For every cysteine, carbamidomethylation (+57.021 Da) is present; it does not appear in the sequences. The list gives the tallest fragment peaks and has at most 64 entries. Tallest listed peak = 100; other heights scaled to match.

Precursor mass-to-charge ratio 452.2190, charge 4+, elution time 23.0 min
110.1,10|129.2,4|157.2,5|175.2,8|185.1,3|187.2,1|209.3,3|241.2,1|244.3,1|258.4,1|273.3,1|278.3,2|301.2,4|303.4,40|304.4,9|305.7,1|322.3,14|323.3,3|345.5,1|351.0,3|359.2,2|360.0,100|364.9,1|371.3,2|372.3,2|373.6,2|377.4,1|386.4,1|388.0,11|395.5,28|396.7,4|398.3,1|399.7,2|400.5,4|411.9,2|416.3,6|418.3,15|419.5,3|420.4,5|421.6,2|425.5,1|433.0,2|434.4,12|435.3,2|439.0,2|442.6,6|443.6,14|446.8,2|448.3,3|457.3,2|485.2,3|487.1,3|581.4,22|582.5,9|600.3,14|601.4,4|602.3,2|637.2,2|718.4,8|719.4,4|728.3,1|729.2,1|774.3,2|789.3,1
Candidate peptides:
1) VCLGSEQTVGADTAQNR (tentative, 60%)
2) EGNLHMIPDTPPAEER (speculative, 10%)
Measured neutral mass: 1804.847 Da
Fragment assignments for the leading candidate:
600.3 → b12-H2O++
388.0 → b7++ or y7++
175.2 → y1
209.3 → y3++

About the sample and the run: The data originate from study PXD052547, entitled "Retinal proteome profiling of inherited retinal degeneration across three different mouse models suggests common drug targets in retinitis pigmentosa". Sample organism: Mus musculus. The study profiles the retinal proteome of three inherited retinal degeneration mouse models (rd10, RhoP23H/WT and Rpe65 knockout) against age- and sex-matched wild-type mice to find shared disease pathways and drug targets in retinitis pigmentosa. Cohorts were raised at two institutions and measured in three facilities with data-dependent or data-independent acquisition. The runs here are P23H heterozygous retinas from one data-dependent acquisition cohort. Sample conditions: material: retina; genotype: RhoP23H/WT heterozygous; health: retinitis pigmentosa model (autosomal dominant). Peptides were generated by digestion with trypsin. The spectra come from Orbitrap Fusion Lumos, and fragmentation was by HCD. The fragment scans are low resolution (about ±0.5 m/z).